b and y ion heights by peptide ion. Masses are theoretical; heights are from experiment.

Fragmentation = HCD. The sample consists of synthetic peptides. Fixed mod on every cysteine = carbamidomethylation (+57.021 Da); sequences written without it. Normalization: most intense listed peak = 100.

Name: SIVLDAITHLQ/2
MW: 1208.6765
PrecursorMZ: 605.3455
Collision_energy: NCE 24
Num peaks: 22
147.08 5 y1
201.12 100 b2
260.16 4 y2
300.19 83 b3
397.22 9 y3
413.28 15 b4
455.75 2 y8++
475.77 12 b9++
498.27 13 y4
505.29 13 y9++
528.30 6 b5
532.31 2 b10++
599.34 5 b6
611.35 9 y5
682.39 12 y6
712.42 2 b7
797.42 37 y7
813.47 1 b8
910.50 35 y8
950.53 9 b9
1009.57 32 y9
1063.61 8 b10

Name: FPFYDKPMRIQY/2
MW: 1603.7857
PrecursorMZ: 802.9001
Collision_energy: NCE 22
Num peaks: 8
670.29 50 b5
680.84 50 y10++
712.36 75 b11++
729.37 75 y11++
798.38 50 b6
807.42 100 y6
935.51 50 y7
1213.60 25 y9

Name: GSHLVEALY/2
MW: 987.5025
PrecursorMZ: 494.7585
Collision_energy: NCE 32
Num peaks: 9
182.08 100 y1
282.12 26 b3
295.17 22 y2
312.16 1 b6++
395.20 35 b4
494.27 36 b5
623.31 28 b6
694.35 75 b7
807.44 14 b8

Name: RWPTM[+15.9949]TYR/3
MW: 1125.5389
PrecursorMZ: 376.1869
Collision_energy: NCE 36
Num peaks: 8
172.10 3 b2++
175.12 51 y1
338.18 51 y2
343.19 100 b2
439.23 39 y3
440.24 8 b3
541.29 8 b4
586.27 4 y4

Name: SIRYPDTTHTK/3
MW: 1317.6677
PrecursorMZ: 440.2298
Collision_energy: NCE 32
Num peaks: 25
147.11 20 y1
179.12 6 b3++
193.11 10 y3++
201.12 14 b2
243.64 10 y4++
248.16 53 y2
260.65 8 b4++
294.16 17 y5++
309.17 8 b5++
357.22 99 b3
366.69 5 b6++
385.22 46 y3
400.20 13 y7++
417.21 3 b7++
486.27 41 y4
520.29 100 b4
559.78 76 y9++
586.79 6 b10++
587.31 62 y5
616.33 25 y10++
702.34 36 y6
732.37 73 b6
799.39 14 y7
833.42 6 b7
934.46 8 b8

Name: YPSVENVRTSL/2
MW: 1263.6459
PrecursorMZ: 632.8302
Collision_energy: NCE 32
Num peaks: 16
132.10 2 y1
219.13 2 y2
261.12 15 b2
348.16 8 b3
447.22 1 b4
459.26 2 y8++
476.28 9 y4
551.30 76 y10++
567.28 2 b10++
575.35 7 y5
576.27 3 b5
689.39 24 y6
818.44 56 y7
917.51 34 y8
1004.54 100 y9
1101.59 23 y10

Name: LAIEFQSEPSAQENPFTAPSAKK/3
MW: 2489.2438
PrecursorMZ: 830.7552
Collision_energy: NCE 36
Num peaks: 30
147.11 7 y1
185.13 65 b2
275.21 12 y2
298.21 18 b3
346.24 6 y3
427.26 13 b4
433.28 7 y4
473.77 9 y9++
530.33 100 y5
574.32 5 b5
601.37 41 y6
694.86 3 y13++
702.41 36 y7
738.38 2 y14++
786.90 30 y15++
849.48 15 y8
918.46 4 b8
946.54 80 y9
1032.51 1 y19++
1060.58 24 y10
1097.03 2 y20++
1172.58 4 b22++
1173.58 2 b11
1189.62 15 y11
1301.64 3 b12
1317.68 6 y12
1388.72 6 y13
1475.75 4 y14
1572.80 21 y15
1788.84 1 b16

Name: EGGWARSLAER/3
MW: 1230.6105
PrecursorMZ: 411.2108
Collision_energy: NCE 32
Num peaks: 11
175.12 32 y1
304.16 4 y2
366.21 16 y6++
375.20 24 y3
401.73 100 y7++
488.28 5 y4
494.77 16 y8++
523.28 20 y9++
551.79 18 y10++
575.31 16 y5
928.46 1 b9

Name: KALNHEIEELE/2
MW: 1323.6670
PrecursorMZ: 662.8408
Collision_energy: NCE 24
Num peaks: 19
148.06 12 y1
261.14 23 y2
313.22 1 b3
347.19 1 b6++
390.19 3 y3
403.73 3 b7++
468.25 10 b8++
532.77 88 b9++
564.33 4 b5
589.31 100 b10++
632.31 2 y5
693.37 5 b6
806.45 11 b7
898.42 2 y7
935.49 9 b8
1012.46 1 y8
1064.54 24 b9
1177.62 5 b10
1196.58 1 y10

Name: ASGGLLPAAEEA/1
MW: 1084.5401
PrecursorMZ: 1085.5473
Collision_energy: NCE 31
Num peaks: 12
219.10 6 y2
273.12 4 b4
348.14 3 y3
386.20 24 b5
419.18 4 y4
499.29 12 b6
587.27 100 y6
596.34 4 b7
667.38 3 b8
700.35 12 y7
738.41 5 b9
867.46 4 b10

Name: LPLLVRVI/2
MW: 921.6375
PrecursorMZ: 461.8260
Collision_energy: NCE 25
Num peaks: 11
211.14 18 b2
324.23 7 b3
356.76 2 y6++
387.27 3 y3
396.28 1 b7++
405.28 100 y7++
437.31 3 b4
486.34 15 y4
599.42 26 y5
712.51 31 y6
809.56 13 y7

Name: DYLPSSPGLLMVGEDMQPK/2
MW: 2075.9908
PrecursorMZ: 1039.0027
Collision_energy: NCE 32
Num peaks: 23
147.11 5 y1
244.17 68 y2
279.10 100 b2
372.22 6 y3
392.18 17 b3
489.23 3 b4
503.26 23 y4
618.29 12 y5
663.30 3 b6
707.86 12 y13++
747.33 5 y6
751.37 4 y14++
804.36 50 y7
843.42 9 y16++
903.42 27 y8
1034.46 36 y9
1147.55 22 y10
1260.63 5 y11
1317.65 6 y12
1414.71 33 y13
1501.74 5 y14
1588.77 3 y15
1685.82 8 y16